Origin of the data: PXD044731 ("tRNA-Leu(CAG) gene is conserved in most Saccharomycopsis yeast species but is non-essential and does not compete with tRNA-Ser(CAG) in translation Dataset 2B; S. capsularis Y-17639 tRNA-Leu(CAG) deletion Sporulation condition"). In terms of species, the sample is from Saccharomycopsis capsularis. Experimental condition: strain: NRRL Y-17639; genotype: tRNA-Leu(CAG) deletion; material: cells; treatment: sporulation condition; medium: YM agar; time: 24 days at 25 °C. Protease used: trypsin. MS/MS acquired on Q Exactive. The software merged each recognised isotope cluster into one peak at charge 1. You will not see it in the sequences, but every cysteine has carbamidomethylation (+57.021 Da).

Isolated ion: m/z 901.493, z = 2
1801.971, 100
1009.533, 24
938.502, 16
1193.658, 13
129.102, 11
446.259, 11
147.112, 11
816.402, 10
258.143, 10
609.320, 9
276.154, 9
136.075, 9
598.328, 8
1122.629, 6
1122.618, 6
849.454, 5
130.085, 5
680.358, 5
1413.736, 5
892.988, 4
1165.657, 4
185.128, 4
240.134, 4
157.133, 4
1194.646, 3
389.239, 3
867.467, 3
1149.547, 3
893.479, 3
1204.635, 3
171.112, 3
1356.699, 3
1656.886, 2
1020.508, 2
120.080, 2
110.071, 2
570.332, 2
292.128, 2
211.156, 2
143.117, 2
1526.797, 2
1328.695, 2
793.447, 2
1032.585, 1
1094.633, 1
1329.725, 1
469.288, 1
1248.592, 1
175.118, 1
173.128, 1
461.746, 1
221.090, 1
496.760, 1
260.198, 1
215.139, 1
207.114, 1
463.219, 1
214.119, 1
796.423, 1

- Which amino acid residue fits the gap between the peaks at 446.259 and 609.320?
  The distance between the peaks is 163.061, which fits the residue mass of tyrosine (Y), 163.063.

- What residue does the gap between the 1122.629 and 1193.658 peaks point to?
  Difference 71.029, in line with alanine (A) (residue mass 71.037).

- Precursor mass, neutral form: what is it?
  Multiplying (m/z − 1.00728) by 2 gives a neutral mass of 1800.971 Da.

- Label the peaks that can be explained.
  147.112 y1 +K
276.154 y2 +E
389.239 y3 +L
446.259 y4 +G
609.320 y5 +Y
680.358 y6 +A
793.447 y7 +L
1204.635 y12
469.288 b4
598.328 b5 +E
796.423 b7 +PT
867.467 b8 +A
938.502 b9 +A
1009.533 b10 +A
1122.629 b11 +L
1193.658 b12 +A
1413.736 b14 +YG
129.102 y1-18
130.085 y1-17
258.143 y2-18
849.454 b8-18
496.760 b10-17^2+
570.332 a5
1094.633 a11
1165.657 a12
892.988 p-17^2+
1801.971 p
143.117 int(GL-28)
157.133 int(AL-28)
171.112 int(GL)
185.128 int(AL)
214.119 int(VN)
221.090 int(YG)
292.128 int(AYG)
463.219 int(YGLE)
136.075 immonium Y

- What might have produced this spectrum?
  RVVNEPTAAALAYGLEK - 99%

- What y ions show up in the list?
  y1, y2, y3, y4, y5, y6, y7 and y12.